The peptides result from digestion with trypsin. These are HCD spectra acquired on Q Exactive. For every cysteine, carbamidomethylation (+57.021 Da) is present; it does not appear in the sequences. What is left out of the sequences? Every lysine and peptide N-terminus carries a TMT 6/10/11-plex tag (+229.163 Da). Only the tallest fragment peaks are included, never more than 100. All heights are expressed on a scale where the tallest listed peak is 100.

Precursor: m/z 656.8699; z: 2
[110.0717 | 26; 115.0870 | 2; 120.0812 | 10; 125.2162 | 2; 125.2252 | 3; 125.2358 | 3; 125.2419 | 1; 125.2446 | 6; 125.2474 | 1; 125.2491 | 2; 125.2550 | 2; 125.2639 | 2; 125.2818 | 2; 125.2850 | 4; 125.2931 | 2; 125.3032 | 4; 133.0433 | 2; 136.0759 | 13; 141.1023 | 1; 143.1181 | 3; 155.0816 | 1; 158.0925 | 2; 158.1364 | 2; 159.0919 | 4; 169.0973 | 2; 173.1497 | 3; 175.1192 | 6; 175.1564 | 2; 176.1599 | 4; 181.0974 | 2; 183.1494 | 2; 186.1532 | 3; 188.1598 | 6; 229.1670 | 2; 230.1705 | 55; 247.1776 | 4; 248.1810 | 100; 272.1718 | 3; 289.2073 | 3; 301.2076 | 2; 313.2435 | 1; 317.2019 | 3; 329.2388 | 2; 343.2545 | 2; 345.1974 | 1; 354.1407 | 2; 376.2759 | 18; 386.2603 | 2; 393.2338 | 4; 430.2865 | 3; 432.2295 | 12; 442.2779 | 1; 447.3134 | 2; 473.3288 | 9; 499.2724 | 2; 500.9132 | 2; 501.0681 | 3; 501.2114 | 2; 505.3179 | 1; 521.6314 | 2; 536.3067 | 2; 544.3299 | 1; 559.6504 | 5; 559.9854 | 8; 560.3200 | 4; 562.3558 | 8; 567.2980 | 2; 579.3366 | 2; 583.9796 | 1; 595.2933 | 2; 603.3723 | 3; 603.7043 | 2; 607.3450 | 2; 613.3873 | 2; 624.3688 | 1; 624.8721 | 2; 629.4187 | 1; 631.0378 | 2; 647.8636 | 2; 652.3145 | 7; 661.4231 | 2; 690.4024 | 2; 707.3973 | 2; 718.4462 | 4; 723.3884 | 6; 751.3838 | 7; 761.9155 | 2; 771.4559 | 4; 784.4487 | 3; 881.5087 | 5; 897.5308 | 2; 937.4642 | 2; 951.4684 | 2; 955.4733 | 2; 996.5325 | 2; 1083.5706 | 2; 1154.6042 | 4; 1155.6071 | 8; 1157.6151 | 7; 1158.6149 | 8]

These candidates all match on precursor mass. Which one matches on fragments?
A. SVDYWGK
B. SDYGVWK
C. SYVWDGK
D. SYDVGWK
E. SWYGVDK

Option B: SDYGVWK.

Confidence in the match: 0.99
Peak assignments: y1 at 376.2759; y2 at 562.3558; y3 at 661.4231; y4 at 718.4462; y5 at 881.5087; y6 at 996.5325; b1 at 317.2019; b2 at 432.2295; b3 at 595.2933; b4 at 652.3145; b5 at 751.3838; b6 at 937.4642; a1 at 289.2073; a3 at 567.2980; a5 at 723.3884; parent-H2O 2+ at 647.8636; Y immonium at 136.0759; W immonium at 159.0919; whole tag at 230.1705